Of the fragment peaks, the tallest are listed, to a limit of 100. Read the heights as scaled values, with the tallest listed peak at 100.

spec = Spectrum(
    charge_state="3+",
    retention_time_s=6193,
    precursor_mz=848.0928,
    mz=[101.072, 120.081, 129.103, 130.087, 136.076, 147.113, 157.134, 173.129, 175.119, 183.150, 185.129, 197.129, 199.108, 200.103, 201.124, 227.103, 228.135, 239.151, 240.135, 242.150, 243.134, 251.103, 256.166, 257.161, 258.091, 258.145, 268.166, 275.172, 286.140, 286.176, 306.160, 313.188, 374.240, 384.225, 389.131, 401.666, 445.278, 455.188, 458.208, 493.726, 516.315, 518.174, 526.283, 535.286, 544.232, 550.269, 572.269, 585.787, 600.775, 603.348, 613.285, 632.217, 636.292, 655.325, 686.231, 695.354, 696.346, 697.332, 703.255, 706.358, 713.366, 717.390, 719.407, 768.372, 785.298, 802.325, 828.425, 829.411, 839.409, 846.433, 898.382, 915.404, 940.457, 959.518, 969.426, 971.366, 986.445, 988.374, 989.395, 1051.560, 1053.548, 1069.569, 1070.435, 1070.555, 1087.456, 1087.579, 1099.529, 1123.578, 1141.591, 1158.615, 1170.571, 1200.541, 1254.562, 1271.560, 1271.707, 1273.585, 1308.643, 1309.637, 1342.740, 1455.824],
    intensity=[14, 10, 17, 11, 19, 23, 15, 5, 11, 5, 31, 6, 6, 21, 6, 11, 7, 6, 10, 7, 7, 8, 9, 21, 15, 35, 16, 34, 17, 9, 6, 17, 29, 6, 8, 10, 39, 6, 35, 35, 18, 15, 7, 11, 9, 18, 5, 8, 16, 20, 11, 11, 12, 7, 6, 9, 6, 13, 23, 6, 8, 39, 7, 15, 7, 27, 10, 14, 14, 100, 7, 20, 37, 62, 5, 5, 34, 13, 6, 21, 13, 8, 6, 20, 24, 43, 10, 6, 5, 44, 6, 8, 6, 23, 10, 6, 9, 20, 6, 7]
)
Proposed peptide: GDLPC[+57.0215]MENAVLALAQIENSAAVQK (almost certain, 99%)
Mods: carbamidomethylation on C5
Chemical formula: C107H180N30O37S2
Precursor error: -0.1 ppm
Share of listed intensity explained: 58%
Bonds covered: 15 of 23
Neutral mass: 2541.257 Da
Residues whose order the peaks leave open: G1-L3, P4-V10
Fragment matches: [(147.113, "y1"), (275.172, "y2"), (374.240, "y3"), (445.278, "y4"), (516.315, "y5"), (603.348, "y6"), (717.390, "y7"), (846.433, "y8"), (959.518, "y9"), (1087.579, "y10"), (1158.615, "y11"), (1271.707, "y12"), (1342.740, "y13"), (1455.824, "y14"), (286.140, "b3"), (1087.456, "b10"), (1200.541, "b11"), (129.103, "y1-H2O"), (130.087, "y1-NH3"), (257.161, "y2-H2O"), (828.425, "y8-H2O"), (829.411, "y8-NH3"), (1069.569, "y10-H2O"), (1070.555, "y10-NH3"), (535.286, "y10-H2O^2+"), (1141.591, "y11-NH3"), (719.407, "y14-H2O^2+"), (785.298, "b7-H2O"), (971.366, "b9-NH3"), (1070.435, "b10-NH3"), (1254.562, "b12-NH3"), (258.145, "a3"), (157.134, "int(LA-CO)"), (185.129, "int(LA)"), (200.103, "int(AQ)"), (228.135, "int(VQ)"), (242.150, "int(QI)"), (243.134, "int(IE)"), (256.166, "int(ALA)"), (258.091, "int(PC[+57.0215])"), (313.188, "int(LAQ)"), (384.225, "int(ALAQ)"), (389.131, "int(PC[+57.0215]M)"), (518.174, "int(PC[+57.0215]ME)"), (632.217, "int(PC[+57.0215]MEN)"), (703.255, "int(PC[+57.0215]MENA)"), (101.072, "imm Q")]

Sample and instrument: The specimen is from Homo sapiens. The sample: material: kidney tissue; method: LC-MS/MS, Q Exactive HF. The fragmentation method was HCD.